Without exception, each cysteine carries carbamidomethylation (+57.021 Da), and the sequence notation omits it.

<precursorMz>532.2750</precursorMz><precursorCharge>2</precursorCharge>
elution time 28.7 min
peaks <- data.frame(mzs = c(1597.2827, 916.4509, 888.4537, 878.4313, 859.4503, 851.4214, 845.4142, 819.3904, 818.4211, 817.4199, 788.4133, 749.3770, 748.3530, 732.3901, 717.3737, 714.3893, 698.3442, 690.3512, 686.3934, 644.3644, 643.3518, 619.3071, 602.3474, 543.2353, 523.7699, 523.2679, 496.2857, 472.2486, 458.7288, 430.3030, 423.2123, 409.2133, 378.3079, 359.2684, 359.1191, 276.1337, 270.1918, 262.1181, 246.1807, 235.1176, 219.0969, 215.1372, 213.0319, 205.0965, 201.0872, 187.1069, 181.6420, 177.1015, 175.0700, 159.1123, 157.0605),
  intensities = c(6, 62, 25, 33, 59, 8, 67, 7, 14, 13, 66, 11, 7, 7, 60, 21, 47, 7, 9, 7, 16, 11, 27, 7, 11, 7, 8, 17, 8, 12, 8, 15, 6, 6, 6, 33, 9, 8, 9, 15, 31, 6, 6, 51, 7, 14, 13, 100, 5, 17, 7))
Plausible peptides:
1) GFAADGDALVK	99%
Mods: none | Formula: C47H74N12O16 | Precursor error: +0.8 ppm | Share of listed intensity explained: 42% | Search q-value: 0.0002 | Protein: Proteasome subunit beta type-6 (PRE7, P23724) | Taxon: Saccharomyces cerevisiae | Precursor neutral mass: 1062.535 Da | Residues whose order the peaks leave open: G1-F2, G6-D7, V10-K11
Peak annotations: 177.10 = a2, 205.10 = b2, 246.18 = y2, 276.13 = b3, 359.12 = int(ADGD), 359.27 = y3, 430.30 = y4, 523.27 = precursor-H2O++, 602.35 = y6, 717.37 = y7, 788.41 = y8, 859.45 = y9

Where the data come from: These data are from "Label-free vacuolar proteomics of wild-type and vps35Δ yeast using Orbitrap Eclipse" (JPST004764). Species sampled: Saccharomyces cerevisiae. Conditions of this sample: strain: BY4741; material: isolated vacuoles; genotype: wild type; time: stationary phase. Proteins were subjected to digestion with trypsin. The fragmentation method was HCD, and the measurements were made on Orbitrap Eclipse.